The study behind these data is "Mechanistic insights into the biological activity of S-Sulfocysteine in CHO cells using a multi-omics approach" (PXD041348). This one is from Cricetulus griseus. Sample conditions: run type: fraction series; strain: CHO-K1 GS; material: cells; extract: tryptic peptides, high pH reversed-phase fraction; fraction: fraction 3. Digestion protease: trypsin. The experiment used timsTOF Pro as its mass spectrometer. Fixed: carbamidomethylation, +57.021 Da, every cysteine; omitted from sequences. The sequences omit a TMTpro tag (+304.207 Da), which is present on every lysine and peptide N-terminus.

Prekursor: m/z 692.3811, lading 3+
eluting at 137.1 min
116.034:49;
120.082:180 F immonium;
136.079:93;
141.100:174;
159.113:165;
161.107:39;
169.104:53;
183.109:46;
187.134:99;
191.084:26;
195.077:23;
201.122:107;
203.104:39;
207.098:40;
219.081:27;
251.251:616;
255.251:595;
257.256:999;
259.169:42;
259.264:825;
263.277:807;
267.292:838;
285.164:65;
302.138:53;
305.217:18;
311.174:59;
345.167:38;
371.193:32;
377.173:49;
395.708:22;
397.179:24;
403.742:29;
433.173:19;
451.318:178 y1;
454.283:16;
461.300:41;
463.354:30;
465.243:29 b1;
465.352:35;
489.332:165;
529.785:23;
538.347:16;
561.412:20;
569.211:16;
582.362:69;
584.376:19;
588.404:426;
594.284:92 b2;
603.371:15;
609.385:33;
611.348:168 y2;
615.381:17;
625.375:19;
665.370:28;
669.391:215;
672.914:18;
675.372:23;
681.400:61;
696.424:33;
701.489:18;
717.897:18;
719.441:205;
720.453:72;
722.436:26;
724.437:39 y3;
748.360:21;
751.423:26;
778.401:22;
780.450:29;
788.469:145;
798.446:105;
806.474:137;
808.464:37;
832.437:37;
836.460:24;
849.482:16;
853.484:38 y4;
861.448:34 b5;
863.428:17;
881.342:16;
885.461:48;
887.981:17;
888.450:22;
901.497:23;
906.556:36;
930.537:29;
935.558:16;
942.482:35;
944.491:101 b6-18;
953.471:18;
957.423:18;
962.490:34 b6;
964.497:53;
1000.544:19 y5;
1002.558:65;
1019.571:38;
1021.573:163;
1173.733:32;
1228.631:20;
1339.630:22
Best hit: CEVPATLFEICK
Reliability: good, 90%
Other candidates: none
Modifications: only the fixed ones | Matched intensity: 9% | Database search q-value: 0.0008 | Taxon: Cricetulus griseus